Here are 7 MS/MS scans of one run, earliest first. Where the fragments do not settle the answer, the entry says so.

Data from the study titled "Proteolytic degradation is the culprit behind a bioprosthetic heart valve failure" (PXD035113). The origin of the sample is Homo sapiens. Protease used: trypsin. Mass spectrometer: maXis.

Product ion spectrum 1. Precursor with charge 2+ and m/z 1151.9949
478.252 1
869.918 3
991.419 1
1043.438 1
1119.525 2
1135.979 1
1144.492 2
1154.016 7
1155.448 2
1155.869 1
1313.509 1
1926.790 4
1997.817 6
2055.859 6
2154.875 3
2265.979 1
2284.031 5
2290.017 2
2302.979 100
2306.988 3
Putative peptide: FTPTETNKAEQC[+57.0215]C[+57.0215]EETASSI
Assignment confidence: 90%
Monoisotopic mass: 2301.9729 Da; Precursor mass error: +1.0 ppm; Protein match: Complement component C9 (C9, P02748); Protein's organism: Homo sapiens; Measured neutral mass: 2301.975 Da; Specificity: one end was not made by the enzyme; Residues the ladder does not order: F1-A9, Q11-E15, S18-I20
Matched peaks: [(478.25, "y5"), (1313.51, "y11"), (1119.53, "b10"), (1926.79, "b16"), (1997.82, "b17"), (2154.88, "b19-NH3"), (2302.98, "p")]

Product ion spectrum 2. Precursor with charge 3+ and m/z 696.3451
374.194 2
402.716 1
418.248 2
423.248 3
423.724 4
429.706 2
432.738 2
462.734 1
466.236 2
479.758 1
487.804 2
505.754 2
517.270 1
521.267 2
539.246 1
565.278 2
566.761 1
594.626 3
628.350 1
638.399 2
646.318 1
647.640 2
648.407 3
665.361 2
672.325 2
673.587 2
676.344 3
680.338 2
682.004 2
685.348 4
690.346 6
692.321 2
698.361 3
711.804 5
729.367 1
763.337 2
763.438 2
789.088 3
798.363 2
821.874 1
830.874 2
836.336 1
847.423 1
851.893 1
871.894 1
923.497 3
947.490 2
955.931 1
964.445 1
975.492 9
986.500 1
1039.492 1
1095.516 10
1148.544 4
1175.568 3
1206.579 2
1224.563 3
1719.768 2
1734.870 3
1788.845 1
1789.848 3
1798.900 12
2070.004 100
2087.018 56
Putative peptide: QLK[+57.0215]EHAVEGDC[+57.0215]DFQLLK
Assignment confidence: 15%
Other possibilities: [+57.0215]-QLKEHAVEGDC[+57.0215]DFQLLK, probability 10%; QLKEH[+57.0215]AVEGDC[+57.0215]DFQLLK, probability 10%
The doubt is over which residue is modified.
Measured neutral mass: 2086.013 Da
Matched peaks, assuming the first: [(648.41, "y5"), (763.44, "y6"), (1095.52, "y9"), (1224.56, "y10"), (830.87, "y14++"), (539.25, "y9-H2O++"), (821.87, "y14-H2O++"), (676.34, "b5-NH3"), (374.19, "b6-NH3++"), (423.72, "b7-NH3++"), (975.49, "b8-NH3"), (711.80, "b12-NH3++"), (690.35, "p-H2O+++"), (2087.02, "p")]

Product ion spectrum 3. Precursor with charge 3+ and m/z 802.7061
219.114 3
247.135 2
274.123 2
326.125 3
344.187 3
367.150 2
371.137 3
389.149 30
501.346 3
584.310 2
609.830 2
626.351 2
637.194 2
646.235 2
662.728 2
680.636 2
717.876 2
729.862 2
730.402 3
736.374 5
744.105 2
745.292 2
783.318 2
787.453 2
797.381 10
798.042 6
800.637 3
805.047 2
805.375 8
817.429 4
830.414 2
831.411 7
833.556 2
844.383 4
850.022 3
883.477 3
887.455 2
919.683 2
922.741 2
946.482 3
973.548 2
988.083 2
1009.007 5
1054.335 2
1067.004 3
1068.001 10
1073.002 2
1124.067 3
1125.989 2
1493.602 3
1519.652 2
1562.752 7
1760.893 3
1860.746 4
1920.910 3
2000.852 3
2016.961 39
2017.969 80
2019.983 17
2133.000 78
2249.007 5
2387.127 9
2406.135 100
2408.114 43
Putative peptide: C[+57.0215]LDPC[+57.0215]VVSEENMNKNN[+0.9840]IQLK
Assignment confidence: 40%
Other possibilities: C[+57.0215]LDPC[+57.0215]VVSEENMNKN[+0.9840]NIQLK, probability 35%
The doubt is over which residue is modified.
Measured neutral mass: 2405.096 Da
Matched peaks, assuming the first: [(501.35, "y4"), (730.40, "y6"), (1562.75, "y13"), (831.41, "y14++"), (1760.89, "y15"), (1920.91, "y16"), (2017.97, "y17"), (2133.00, "y18"), (1067.00, "y18++"), (274.12, "b2"), (389.15, "b3"), (646.24, "b5"), (745.29, "b6"), (844.38, "b7"), (371.14, "b3-H2O"), (2000.85, "b17-H2O")]

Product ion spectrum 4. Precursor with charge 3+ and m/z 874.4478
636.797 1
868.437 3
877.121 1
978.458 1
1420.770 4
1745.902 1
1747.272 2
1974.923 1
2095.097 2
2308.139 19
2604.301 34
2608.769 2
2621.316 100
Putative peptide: [+57.0215]-QKPDGVFQEDAPVIHQEMIGGLR
Assignment confidence: 20%
Other possibilities: QK[+57.0215]PDGVFQEDAPVIHQEMIGGLR, probability 10%
The doubt is over which residue is modified.
Measured neutral mass: 2620.322 Da
Matched peaks, assuming the first: [(1420.77, "y13"), (2308.14, "y21"), (636.80, "b11++"), (868.44, "p-H2O+++"), (2621.32, "p")]

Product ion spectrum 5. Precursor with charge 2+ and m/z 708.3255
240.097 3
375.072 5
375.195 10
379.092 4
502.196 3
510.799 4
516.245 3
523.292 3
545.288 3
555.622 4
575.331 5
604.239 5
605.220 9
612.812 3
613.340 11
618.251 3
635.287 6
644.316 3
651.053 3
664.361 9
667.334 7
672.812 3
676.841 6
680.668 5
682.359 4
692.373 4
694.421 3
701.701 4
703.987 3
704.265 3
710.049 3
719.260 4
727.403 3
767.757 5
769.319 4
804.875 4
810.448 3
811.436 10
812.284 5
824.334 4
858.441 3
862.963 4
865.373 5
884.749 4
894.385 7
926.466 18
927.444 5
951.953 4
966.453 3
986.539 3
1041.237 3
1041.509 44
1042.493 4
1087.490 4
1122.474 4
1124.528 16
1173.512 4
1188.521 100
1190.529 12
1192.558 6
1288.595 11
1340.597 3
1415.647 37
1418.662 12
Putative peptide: not identified
Measured neutral mass: 1414.636 Da

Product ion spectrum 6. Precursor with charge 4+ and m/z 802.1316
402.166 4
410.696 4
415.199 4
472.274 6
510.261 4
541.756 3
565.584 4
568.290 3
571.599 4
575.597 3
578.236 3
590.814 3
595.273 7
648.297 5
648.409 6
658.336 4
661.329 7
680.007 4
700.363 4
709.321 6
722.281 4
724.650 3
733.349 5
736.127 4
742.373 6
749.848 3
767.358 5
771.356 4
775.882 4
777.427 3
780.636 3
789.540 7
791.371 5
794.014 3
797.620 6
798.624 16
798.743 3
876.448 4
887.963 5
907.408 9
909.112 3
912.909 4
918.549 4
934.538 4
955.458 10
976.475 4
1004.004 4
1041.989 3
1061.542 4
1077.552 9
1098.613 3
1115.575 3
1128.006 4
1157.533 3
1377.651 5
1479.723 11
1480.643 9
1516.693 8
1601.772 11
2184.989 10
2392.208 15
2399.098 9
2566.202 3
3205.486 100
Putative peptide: C[+57.0215]SPHLVLSALTSDNH[+57.0215]GATYAFSGTHYWR
Assignment confidence: 35%
Measured neutral mass: 3204.497 Da
Matched peaks: [(661.33, "y4"), (1516.69, "y13"), (912.91, "y15++"), (771.36, "y20+++"), (2399.10, "y21"), (1479.72, "y26++"), (595.27, "b5"), (767.36, "b21+++"), (749.85, "y13-H2O++"), (876.45, "b8-H2O"), (797.62, "p-H2O++++"), (3205.49, "p")]

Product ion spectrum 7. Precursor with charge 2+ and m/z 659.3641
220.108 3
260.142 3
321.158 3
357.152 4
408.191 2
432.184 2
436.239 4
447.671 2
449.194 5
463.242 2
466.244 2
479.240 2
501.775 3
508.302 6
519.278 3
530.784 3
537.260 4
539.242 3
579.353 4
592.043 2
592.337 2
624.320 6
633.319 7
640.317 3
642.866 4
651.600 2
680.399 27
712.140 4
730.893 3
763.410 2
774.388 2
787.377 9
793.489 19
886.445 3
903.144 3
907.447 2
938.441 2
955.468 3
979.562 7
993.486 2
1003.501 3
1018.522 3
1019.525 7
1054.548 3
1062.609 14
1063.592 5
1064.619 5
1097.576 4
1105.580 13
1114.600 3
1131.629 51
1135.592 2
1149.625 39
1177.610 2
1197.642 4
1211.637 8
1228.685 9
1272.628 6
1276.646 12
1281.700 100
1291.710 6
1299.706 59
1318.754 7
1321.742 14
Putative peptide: APST[-18.0106]WLTAYVVK
Assignment confidence: 75%
Other possibilities: APS[-18.0106]TWLTAYVVK, probability 15%
The doubt is over which residue is modified.
Protein match: Complement C3 (C3, P01024); Protein's organism: Homo sapiens; Measured neutral mass: 1316.714 Da
Matched peaks, assuming the first: [(579.35, "y5"), (680.40, "y6"), (793.49, "y7"), (979.56, "y8"), (1062.61, "y9"), (1149.63, "y10"), (1131.63, "y10-H2O"), (1228.69, "y11-H2O"), (321.16, "b4-H2O"), (955.47, "b9-H2O"), (1054.55, "b10-H2O")]